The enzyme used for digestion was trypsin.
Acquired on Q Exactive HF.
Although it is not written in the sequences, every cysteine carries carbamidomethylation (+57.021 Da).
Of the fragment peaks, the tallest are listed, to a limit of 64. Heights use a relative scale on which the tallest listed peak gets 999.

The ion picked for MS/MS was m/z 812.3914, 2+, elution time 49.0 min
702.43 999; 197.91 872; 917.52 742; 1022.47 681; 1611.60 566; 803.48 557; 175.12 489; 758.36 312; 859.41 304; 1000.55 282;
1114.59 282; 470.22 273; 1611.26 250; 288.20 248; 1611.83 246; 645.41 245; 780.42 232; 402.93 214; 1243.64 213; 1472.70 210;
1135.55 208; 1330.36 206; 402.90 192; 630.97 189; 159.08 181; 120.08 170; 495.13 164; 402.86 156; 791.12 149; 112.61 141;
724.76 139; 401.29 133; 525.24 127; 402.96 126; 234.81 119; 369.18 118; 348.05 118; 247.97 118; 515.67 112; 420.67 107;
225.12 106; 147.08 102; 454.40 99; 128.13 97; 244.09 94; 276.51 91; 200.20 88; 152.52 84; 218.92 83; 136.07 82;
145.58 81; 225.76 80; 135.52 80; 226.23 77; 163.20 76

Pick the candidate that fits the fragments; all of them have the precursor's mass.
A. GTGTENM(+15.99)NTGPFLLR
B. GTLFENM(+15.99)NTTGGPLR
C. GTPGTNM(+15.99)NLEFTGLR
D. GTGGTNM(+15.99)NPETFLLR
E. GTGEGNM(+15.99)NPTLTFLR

Result: A, GTGTENM(+15.99)NTGPFLLR.

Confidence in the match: high, 99%
Peak identities: 120.08 -> immonium F; 159.08 -> b2; 175.12 -> y1; 288.20 -> y2; 401.29 -> y3; 645.41 -> y5; 702.43 -> y6; 803.48 -> y7; 917.52 -> y8; 1000.55 -> y9-CH4SO; 1114.59 -> y10-CH4SO; 1243.64 -> y11-CH4SO